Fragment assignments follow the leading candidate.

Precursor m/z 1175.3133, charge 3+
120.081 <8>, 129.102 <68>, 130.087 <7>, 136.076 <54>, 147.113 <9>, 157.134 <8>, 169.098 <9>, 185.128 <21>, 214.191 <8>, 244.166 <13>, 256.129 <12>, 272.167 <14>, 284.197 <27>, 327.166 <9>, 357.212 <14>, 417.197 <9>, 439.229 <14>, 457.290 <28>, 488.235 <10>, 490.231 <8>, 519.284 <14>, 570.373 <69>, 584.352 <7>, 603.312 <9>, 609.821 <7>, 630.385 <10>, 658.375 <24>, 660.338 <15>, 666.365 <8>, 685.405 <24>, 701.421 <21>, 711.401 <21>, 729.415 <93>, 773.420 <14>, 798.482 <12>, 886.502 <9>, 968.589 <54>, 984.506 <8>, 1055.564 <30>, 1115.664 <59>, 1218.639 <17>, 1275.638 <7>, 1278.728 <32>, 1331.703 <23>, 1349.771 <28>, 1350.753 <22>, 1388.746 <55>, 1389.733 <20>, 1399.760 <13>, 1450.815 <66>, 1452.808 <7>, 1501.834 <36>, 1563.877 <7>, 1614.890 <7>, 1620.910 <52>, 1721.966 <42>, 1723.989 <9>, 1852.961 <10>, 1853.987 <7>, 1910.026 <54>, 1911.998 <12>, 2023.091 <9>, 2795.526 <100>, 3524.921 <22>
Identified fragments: y1 = 147.113; y2 = 244.166; y4 = 457.290; y5 = 570.373; y6 = 685.405; y7 = 798.482; y9 = 968.589; y10 = 1115.664; y11 = 1278.728; y12 = 1349.771; y13 = 1450.815; y14 = 1563.877; y15 = 1620.910; y16 = 1721.966; y18 = 1910.026; y19 = 2023.091; y27 = 2795.526; b3 = 357.212; b6 = 658.375; b7 = 729.415; b11 = 1055.564; b12 = 1218.639; b12²⁺ = 609.821; b13 = 1331.703; b13²⁺ = 666.365; b14 = 1388.746; b15 = 1501.834; b16 = 1614.890; y1-H2O = 129.102; y1-NH3 = 130.087; y27-NH3²⁺ = 1389.733; b7-H2O = 711.401; b11-H2O²⁺ = 519.284; a2 = 214.191; a6 = 630.385; a7 = 701.421; int(LA-CO) = 157.134; int(AP) = 169.098; int(LA) = 185.128; int(PAS) = 256.129; int(LGI) = 284.197; int(APAS) = 327.166; int(IDTS) = 417.197; int(PASAY) = 490.231; int(PASAYL) = 603.312; imm(F) = 120.081; imm(Y) = 136.076
Peptide matches:
1. KIDTSLAPASAYLGILGMTGLTAYFGLLDIGRPK | 0.99
PTMs: none | Calculated monoisotopic mass: 3522.9160 Da | Error: +0.6 ppm | Protein: Putative NADP-dependent oxidoreductase YfmJ (yfmJ, O34812) | Taxon: Bacillus subtilis | Measured neutral mass: 3522.918 Da

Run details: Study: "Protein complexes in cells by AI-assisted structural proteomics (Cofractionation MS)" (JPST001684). Material from Bacillus subtilis subsp. subtilis str. 168 was analysed. Sample conditions: strain: 168. Enzyme: trypsin. Instrument for these spectra: Q Exactive.